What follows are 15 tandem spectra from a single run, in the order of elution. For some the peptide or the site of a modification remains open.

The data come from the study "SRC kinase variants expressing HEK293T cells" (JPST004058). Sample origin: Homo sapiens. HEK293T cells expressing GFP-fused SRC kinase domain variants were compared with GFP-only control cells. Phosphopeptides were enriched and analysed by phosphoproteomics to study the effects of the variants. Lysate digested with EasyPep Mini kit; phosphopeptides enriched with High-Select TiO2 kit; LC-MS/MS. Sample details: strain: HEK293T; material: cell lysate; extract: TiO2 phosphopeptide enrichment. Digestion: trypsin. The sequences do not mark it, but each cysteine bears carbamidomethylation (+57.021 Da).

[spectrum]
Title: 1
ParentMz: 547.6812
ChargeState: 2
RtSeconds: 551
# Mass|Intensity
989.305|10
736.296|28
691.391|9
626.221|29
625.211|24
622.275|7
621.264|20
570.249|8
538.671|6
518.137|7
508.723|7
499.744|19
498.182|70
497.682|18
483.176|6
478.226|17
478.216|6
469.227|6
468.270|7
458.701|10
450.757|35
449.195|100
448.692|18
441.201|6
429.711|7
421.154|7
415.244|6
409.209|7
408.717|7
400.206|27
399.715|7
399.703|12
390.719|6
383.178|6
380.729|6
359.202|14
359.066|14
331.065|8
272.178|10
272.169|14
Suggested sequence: DY[Phospho]DDM[Oxidation]SPR
Posterior probability: 99%
Lower-ranked matches: none found
Error: +5.0 ppm; Matched intensity: 17%; Cleavages seen: 4 of 7; From protein: Heterogeneous nuclear ribonucleoprotein K (HNRNPK, P61978); Protein positions: 279-286; Organism: Homo sapiens; Neutral mass: 1093.348 Da
Peak identities: 736.30 -> y6, 621.26 -> y5, 272.17 -> y2, 359.07 -> b2, 359.20 -> y3, 331.07 -> a2, 538.67 -> prec-H2O²⁺

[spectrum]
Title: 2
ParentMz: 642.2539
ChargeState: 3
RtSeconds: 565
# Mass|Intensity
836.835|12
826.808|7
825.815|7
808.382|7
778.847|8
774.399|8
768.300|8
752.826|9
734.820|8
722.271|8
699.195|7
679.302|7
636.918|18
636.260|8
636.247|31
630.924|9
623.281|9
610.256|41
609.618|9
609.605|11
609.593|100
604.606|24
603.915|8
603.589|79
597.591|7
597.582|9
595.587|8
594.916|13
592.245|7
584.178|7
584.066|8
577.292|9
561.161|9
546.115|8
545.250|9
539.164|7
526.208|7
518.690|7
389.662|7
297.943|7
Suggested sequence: DHAEEGTS[Phospho]EDGTKPDEK
Posterior probability: 40%
Lower-ranked matches: DHAEEGT[Phospho]SEDGTKPDEK, probability 20%
Neutral mass: 1923.740 Da
Peak identities, assuming the first: 609.59 -> prec-H3PO4³⁺, 636.25 -> prec-H2O³⁺, 836.84 -> y15²⁺, 623.28 -> y12-H3PO4²⁺, 603.92 -> y16³⁺, 722.27 -> b7-H2O, 774.40 -> y7

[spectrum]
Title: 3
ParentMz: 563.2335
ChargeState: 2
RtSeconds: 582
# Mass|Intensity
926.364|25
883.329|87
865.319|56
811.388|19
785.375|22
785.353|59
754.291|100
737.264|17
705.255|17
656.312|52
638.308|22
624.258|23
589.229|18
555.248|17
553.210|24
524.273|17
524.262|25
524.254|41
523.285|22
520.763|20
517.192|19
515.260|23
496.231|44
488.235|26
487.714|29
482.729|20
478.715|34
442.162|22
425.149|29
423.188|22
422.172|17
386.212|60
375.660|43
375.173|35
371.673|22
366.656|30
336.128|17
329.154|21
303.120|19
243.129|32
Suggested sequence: EIENSS[Phospho]PNR
Posterior probability: 98%
Lower-ranked matches: none found
Error: +2.2 ppm; Matched intensity: 42%; Cleavages seen: 4 of 8; From protein: Terminal uridylyltransferase 4 (TUT4, Q5TAX3); Protein positions: 44-52; Organism: Homo sapiens; Neutral mass: 1124.452 Da
Peak identities: 754.29 -> y6, 883.33 -> y7, 386.21 -> y3, 785.35 -> y7-H3PO4, 865.32 -> y7-H2O, 656.31 -> y6-H3PO4, 243.13 -> b2, 553.21 -> y4, 442.16 -> y7²⁺, 555.25 -> b5-H2O, 737.26 -> y6-NH3

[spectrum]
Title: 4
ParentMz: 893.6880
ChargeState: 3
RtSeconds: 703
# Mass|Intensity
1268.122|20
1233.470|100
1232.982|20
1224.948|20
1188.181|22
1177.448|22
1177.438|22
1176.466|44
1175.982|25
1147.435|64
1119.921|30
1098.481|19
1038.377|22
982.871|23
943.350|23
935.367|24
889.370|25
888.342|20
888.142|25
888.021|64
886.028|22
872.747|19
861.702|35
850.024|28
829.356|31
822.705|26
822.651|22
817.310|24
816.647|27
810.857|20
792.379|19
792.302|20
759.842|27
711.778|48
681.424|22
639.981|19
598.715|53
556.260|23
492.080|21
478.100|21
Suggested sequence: TLNGGSDAQDGNQPQHNGES[Phospho]NEDSK
Posterior probability: 35%
Lower-ranked matches: TLNGGSDAQDGNQPQHNGESNEDS[Phospho]K, probability 25%
Neutral mass: 2678.042 Da
Peak identities, assuming the first: 888.02 -> prec-NH3³⁺, 1147.44 -> y21²⁺, 598.72 -> y10²⁺, 1232.98 -> y23²⁺, 810.86 -> b16²⁺

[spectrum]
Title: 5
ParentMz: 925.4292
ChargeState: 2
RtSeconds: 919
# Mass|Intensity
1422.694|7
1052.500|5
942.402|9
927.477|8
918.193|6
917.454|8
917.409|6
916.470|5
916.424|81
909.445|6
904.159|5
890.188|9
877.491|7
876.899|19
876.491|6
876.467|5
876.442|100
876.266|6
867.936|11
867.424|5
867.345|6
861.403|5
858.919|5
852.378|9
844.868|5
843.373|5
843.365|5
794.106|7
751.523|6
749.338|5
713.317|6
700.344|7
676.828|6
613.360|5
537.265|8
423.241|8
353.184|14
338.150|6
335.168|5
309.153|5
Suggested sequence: PGPTPSGTNVGSSGRS[Phospho]PSK
Posterior probability: 70%
Lower-ranked matches: PGPTPSGTNVGSSGRSPS[Phospho]K, probability 15%; PGPTPSGTNVGSS[Phospho]GRSPSK, probability 5%
From protein: Protein transport protein Sec61 subunit beta (SEC61B, P60468); Protein positions: 2-20; Organism: Homo sapiens; Neutral mass: 1848.844 Da
Peak identities, assuming the first: 876.44 -> prec-H3PO4²⁺, 916.42 -> prec-H2O²⁺, 876.90 -> y18²⁺, 353.18 -> b4, 942.40 -> y9, 852.38 -> b18²⁺, 537.27 -> b6, 700.34 -> y15-H3PO4²⁺, 676.83 -> b15²⁺, 335.17 -> b4-H2O, 749.34 -> y15²⁺, 843.37 -> b18-H2O²⁺, 1052.50 -> b12

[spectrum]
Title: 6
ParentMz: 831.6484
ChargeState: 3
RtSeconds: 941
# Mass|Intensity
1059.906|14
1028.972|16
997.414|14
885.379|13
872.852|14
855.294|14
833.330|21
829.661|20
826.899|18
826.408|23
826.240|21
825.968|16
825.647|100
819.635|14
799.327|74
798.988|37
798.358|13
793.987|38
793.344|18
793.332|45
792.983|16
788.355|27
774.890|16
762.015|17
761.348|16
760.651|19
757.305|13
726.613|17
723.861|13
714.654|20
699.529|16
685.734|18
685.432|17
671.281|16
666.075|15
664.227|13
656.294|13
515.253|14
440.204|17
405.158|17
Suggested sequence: EGES[Phospho]PTAS[Phospho]PHSSATDDLHHSDR
Posterior probability: 20%
Lower-ranked matches: EGES[Phospho]PTASPHSSATDDLHHS[Phospho]DR, probability 5%; EGESPTAS[Phospho]PHSSATDDLHHS[Phospho]DR, probability 5%
Neutral mass: 2491.923 Da
Peak identities, assuming the first: 825.65 -> prec-H2O³⁺, 799.33 -> prec-H3PO4³⁺ M+1, 798.99 -> prec-H3PO4³⁺, 726.61 -> y19³⁺, 440.20 -> y7²⁺, 825.97 -> prec-NH3³⁺, 997.41 -> y18-NH3²⁺, 872.85 -> b17-H3PO4²⁺, 664.23 -> b12²⁺

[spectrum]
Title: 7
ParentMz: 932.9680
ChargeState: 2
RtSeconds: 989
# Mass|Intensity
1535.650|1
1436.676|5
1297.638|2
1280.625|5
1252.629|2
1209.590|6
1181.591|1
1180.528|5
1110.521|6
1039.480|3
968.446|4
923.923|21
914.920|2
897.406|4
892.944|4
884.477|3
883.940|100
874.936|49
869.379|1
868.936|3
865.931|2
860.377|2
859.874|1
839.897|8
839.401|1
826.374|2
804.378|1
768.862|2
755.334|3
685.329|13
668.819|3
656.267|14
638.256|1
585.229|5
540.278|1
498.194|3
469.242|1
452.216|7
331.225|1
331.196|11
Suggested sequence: LDLENAVLM[Oxidation]QELMAMK
Posterior probability: 45%
Lower-ranked matches: LDLENAVLMQELM[Oxidation]AMK, probability 10%; LDLENAVLMQELMAM[Oxidation]K, probability 5%
Neutral mass: 1863.921 Da
Peak identities, assuming the first: 1209.59 -> y10, 1110.52 -> y9, 1280.63 -> y11

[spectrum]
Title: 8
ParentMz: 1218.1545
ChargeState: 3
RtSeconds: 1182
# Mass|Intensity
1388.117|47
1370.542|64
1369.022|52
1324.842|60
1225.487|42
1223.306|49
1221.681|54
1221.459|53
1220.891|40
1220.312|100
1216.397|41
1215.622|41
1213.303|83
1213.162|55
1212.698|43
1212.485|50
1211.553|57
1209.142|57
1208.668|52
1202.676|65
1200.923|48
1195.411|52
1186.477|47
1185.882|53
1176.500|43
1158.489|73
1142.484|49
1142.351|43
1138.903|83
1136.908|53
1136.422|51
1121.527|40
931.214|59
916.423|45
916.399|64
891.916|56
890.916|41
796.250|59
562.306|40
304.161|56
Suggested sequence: [Gln->pyro-Glu]-QRS[Phospho]DDESPSTSSGSSDADQRDPAAPEPEEQEER
Posterior probability: 25%
Lower-ranked matches: [Gln->pyro-Glu]-QRSDDES[Phospho]PSTSSGSSDADQRDPAAPEPEEQEER, probability 20%
Neutral mass: 3651.442 Da
Peak identities, assuming the first: 916.40 -> y7, 304.16 -> y2, 1369.02 -> b26²⁺, 1136.42 -> b21²⁺, 1212.49 -> prec-NH3³⁺, 1142.48 -> y9, 890.92 -> y15²⁺

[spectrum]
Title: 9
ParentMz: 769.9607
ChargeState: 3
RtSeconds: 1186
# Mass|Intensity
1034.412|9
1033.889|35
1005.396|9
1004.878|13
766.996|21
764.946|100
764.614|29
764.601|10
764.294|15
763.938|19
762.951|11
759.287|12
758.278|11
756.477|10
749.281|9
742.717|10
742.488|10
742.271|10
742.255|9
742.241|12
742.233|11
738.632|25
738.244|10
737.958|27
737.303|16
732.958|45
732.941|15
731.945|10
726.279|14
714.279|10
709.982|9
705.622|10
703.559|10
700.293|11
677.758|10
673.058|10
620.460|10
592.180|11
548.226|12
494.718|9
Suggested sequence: NQGGYDRYSGGNY[Phospho]RDNYDN
Posterior probability: 15%
Lower-ranked matches: NQGGY[Phospho]DRYSGGNYRDNYDN, probability 15%; NQGGYDRYSGGNYRDNY[Phospho]DN, probability 15%; NQGGYDRY[Phospho]SGGNYRDNYDN, probability 10%
Neutral mass: 2306.860 Da
Peak identities, assuming the first: 737.30 -> prec-H3PO4³⁺, 764.29 -> prec-NH3³⁺, 1004.88 -> y16²⁺, 731.95 -> y18³⁺

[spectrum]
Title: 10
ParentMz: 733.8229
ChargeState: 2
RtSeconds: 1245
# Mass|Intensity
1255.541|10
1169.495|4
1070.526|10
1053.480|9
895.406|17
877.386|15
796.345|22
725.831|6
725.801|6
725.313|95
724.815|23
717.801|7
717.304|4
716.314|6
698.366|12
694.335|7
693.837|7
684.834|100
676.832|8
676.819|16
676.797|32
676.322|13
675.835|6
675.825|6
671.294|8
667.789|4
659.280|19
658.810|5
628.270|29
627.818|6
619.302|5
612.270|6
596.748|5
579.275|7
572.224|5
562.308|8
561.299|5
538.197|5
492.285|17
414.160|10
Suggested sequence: NPSDSAVHS[Phospho]PFTK
Posterior probability: 99%
Lower-ranked matches: none found
Error: +5.0 ppm; Matched intensity: 78%; Cleavages seen: 7 of 12; From protein: Ubiquitin-associated protein 2-like (UBAP2L, Q14157); Protein positions: 408-420; Organism: Homo sapiens; Neutral mass: 1465.631 Da
Peak identities: 684.83 -> prec-H3PO4²⁺, 725.31 -> prec-NH3²⁺, 676.80 -> y12²⁺, 628.27 -> y11²⁺, 724.82 -> prec-H2O²⁺, 796.35 -> y6, 659.28 -> y5, 492.29 -> y4, 895.41 -> y7, 877.39 -> b9-H3PO4, 698.37 -> y6-H3PO4, 414.16 -> b4, 1070.53 -> y10-H3PO4, 1255.54 -> y11, 1053.48 -> y9, 671.29 -> b7, 579.28 -> y11-H3PO4²⁺, 627.82 -> y12-H3PO4²⁺, 572.22 -> b6, 561.30 -> y5-H3PO4, 667.79 -> y12-H2O²⁺

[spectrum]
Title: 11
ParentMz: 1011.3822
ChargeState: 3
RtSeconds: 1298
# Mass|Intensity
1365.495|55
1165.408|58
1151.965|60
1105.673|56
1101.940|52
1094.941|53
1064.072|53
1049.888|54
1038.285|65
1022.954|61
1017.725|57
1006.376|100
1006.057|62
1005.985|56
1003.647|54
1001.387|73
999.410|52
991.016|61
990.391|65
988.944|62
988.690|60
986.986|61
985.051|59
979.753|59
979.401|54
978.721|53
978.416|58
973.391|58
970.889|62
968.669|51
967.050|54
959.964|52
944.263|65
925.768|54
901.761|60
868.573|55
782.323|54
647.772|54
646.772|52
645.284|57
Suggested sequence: SSLSNNECGSLDKTSPEMS[Phospho]NS[Phospho]NNDER
Posterior probability: 20%
Lower-ranked matches: SSLSNNECGSLDKTS[Phospho]PEMS[Phospho]NSNNDER, probability 10%; SSLSNNECGSLDKTS[Phospho]PEMSNS[Phospho]NNDER, probability 5%
Neutral mass: 3031.125 Da
Peak identities, assuming the first: 782.32 -> b15-NH3²⁺, 978.72 -> prec-H3PO4³⁺, 1101.94 -> y19-H3PO4²⁺

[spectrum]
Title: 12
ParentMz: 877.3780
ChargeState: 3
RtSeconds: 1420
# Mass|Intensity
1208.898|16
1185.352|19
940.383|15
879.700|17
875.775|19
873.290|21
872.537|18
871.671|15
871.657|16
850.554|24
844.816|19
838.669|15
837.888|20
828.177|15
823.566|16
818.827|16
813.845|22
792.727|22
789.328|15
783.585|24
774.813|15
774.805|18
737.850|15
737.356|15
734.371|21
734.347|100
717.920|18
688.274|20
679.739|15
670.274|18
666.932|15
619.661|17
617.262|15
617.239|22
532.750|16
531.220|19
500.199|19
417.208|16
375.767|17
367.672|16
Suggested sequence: SPSEESAPTTS[Phospho]PESVSGSVPSSGSSGR
Posterior probability: 20%
Lower-ranked matches: SPSEESAPTTSPESVS[Phospho]GSVPSSGSSGR, probability 20%; SPSEESAPTTSPESVSGS[Phospho]VPSSGSSGR, probability 10%; SPSEESAPTTSPES[Phospho]VSGSVPSSGSSGR, probability 5%
Neutral mass: 2629.112 Da
Peak identities, assuming the first: 734.35 -> y8, 617.24 -> b6, 688.27 -> b7, 670.27 -> b7-H2O, 417.21 -> y9²⁺, 367.67 -> y8²⁺, 532.75 -> y12²⁺

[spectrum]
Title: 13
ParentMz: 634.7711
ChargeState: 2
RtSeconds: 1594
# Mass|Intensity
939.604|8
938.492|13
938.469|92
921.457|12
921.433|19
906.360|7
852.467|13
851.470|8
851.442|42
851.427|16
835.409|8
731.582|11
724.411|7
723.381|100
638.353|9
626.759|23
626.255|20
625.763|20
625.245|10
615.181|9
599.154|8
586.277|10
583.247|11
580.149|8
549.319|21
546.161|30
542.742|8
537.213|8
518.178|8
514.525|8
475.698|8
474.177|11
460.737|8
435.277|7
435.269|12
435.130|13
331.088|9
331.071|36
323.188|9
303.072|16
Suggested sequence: SY[Phospho]SQSSNLFR
Posterior probability: 98%
Lower-ranked matches: none found
Error: +3.3 ppm; Matched intensity: 65%; Cleavages seen: 5 of 9; From protein: Zinc finger protein 24 (ZNF24, P17028); Protein positions: 343-352; Organism: Homo sapiens; Neutral mass: 1267.528 Da
Peak identities: 723.38 -> y6, 938.47 -> y8, 851.44 -> y7, 331.07 -> b2, 546.16 -> b4, 626.76 -> prec-NH3²⁺ M+1, 549.32 -> y4, 625.76 -> prec-H2O²⁺, 626.26 -> prec-NH3²⁺, 921.43 -> y8-NH3, 303.07 -> a2, 435.27 -> y3, 615.18 -> b5-H2O, 460.74 -> y8-H2O²⁺

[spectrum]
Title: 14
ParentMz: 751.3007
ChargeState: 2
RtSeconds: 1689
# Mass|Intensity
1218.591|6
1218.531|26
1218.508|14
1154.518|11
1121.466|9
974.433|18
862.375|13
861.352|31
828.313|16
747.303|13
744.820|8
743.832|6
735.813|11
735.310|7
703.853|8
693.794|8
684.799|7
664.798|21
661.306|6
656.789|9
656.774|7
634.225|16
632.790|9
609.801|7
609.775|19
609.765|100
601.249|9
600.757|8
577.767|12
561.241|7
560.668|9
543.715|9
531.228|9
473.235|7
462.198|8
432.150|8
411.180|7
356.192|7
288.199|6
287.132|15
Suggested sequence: ELGENMS[Phospho]DEELR
Posterior probability: 90%
Lower-ranked matches: none found
Error: +4.3 ppm; Matched intensity: 7%; Cleavages seen: 3 of 11; From protein: Centrin-3 (CETN3, O15182); Protein positions: 129-140; Organism: Homo sapiens; Neutral mass: 1500.587 Da
Peak identities: 828.31 -> y6, 411.18 -> b4-H2O, 288.20 -> y2, 661.31 -> y5

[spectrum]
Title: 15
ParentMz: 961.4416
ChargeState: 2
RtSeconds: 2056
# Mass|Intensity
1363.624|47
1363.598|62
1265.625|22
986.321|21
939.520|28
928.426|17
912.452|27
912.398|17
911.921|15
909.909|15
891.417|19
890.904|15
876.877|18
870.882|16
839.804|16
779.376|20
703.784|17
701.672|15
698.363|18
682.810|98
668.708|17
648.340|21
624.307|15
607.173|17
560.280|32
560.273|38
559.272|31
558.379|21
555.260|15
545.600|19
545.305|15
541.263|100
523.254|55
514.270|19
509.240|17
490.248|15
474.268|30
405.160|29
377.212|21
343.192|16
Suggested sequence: AATESVPCS[Phospho]PSPLAGEIR
Posterior probability: 55%
Lower-ranked matches: none found
Neutral mass: 1920.869 Da
Peak identities: 541.26 -> b6-H2O, 1363.60 -> y12, 559.27 -> b6, 474.27 -> y4, 939.52 -> y9, 912.45 -> prec-H3PO4²⁺, 1265.63 -> y12-H3PO4, 545.31 -> y5